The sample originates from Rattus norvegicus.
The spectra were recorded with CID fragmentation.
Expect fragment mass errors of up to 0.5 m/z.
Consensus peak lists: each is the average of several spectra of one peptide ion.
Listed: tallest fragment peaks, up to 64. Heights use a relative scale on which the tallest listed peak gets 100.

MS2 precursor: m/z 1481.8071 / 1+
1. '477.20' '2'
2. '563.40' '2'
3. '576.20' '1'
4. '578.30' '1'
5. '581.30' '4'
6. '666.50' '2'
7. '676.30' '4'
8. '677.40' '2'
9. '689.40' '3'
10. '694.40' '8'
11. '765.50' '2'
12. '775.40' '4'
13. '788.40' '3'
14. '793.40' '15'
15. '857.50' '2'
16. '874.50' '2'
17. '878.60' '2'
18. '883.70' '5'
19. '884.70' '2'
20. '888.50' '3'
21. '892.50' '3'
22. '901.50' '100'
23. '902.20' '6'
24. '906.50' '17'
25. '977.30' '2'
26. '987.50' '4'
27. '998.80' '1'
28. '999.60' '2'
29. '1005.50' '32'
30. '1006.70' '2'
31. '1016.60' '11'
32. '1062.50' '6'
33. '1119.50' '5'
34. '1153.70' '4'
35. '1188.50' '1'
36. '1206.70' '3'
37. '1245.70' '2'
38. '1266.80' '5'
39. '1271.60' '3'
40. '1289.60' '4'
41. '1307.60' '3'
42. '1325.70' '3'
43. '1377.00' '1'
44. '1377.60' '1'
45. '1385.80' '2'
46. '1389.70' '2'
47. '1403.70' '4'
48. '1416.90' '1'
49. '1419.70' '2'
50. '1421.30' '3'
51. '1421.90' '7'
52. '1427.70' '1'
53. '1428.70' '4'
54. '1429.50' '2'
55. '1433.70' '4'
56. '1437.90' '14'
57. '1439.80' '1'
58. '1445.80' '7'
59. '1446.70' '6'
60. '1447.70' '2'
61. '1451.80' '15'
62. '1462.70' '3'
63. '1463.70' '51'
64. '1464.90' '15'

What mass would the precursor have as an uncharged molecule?
1480.800 Da, i.e. (m/z − 1.00728) × 1.

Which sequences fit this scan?
SQIHDIVLVGGSTR, probability 99%

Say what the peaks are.
ion	m/z
y7	689.40
b6	694.40
b7-18	775.40
b7	793.40
b8-18	888.50
y9	901.50
b8	906.50
b9	1005.50
y10	1016.60
precursor-18	1463.70

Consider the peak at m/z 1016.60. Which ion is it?
m/z 1016.60 is identified as y10, representing the last 10 residues (DIVLVGGSTR), charge 1+.

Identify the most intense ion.
m/z 901.50 corresponds to y9, i.e. the last 9 residues (IVLVGGSTR), charge 1+.

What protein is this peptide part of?
Heat shock cognate 71 kDa protein (Hspa8, P63018), residues 329 to 342.